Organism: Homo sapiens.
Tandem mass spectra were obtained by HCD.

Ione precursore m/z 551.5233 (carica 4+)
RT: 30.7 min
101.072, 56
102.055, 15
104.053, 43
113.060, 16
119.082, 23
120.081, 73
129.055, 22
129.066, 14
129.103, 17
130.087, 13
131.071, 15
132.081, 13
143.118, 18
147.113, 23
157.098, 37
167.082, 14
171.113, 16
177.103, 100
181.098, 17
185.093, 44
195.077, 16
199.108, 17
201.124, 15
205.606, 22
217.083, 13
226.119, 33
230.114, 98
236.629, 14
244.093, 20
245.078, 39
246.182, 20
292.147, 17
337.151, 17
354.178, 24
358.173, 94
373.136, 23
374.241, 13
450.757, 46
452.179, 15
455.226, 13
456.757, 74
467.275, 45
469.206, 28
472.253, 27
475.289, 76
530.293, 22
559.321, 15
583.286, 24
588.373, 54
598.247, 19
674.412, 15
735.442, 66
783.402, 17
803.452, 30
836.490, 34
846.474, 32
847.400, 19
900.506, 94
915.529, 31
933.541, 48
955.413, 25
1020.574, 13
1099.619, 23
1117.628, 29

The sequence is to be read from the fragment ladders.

The precursor sits at m/z 551.5233 with charge 4+, so the neutral mass is 2202.064 Da.

y-ion ladder, read starting at the C-terminus, from H2O plus a proton (19.018):
y1 147.113: +128.095 = K
y2 246.182: +99.069 = V
y3 374.241: +128.059 = Q
y4 475.289: +101.048 = T
y5 588.373: +113.084 = L/I
y6 735.442: +147.069 = F
y7 836.490: +101.048 = T
y8 933.541: +97.051 = P
y9 1020.574: +87.033 = S
y10 1117.628: +97.054 = P
Subtract the last y ion from the whole peptide (MH+): 1085.44 = a gap, not read here

b ions read from the N-terminal end; the starting point is a proton (1.007):
b2 230.114: +229.107 = possibly Q + T (order not shown)
b3 358.173: +128.059 = Q
b4 455.226: +97.053 = P
b5 583.286: +128.060 = Q
b? 955.413: +372.127 = a gap, not read here

Given the precursor mass, the b ion at 955.413 and the y ion at 1117.628 break bonds that are 131.04 apart: M

Together the steps give [gap 229.107]QPQ[gap 372.127]MPSPTFLTQVK, with each open stretch written as its mass. Mass does not tell L from I, so L stands for either.

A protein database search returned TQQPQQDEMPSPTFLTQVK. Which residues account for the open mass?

229.107 Da is TQ, whose residues add up to 229.106.
372.127 Da is QDE, whose residues add up to 372.128.
The whole peptide comes to 2202.063 Da, against 2202.064 measured.

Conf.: 99%
Marked peaks:
Imm-Q: 101.072
Imm-E: 102.055
Imm-M: 104.053
Imm-F: 120.081
y1-18: 129.103
y1-17: 130.087
y1: 147.113
PS-28 internal: 157.098
PS-18 internal: 167.082
PT-28 internal: 171.113
PT-18 internal: 181.098
PS internal: 185.093
PT internal: 199.108
DE-28 internal: 217.083
QP internal: 226.119
b2: 230.114
QD internal: 244.093
DE internal: 245.078
y2: 246.182
QQP internal: 354.178
b3: 358.173
QDE internal: 373.136
y3: 374.241
b4: 455.226
y8^2: 467.275
PQQD internal: 469.206
y4: 475.289
y10^2: 559.321
b5: 583.286
y5: 588.373
PQQDE internal: 598.247
y6: 735.442
y7: 836.490
y8-18: 915.529
y8: 933.541
b8: 955.413
y9: 1020.574
y10-18: 1099.619
y10: 1117.628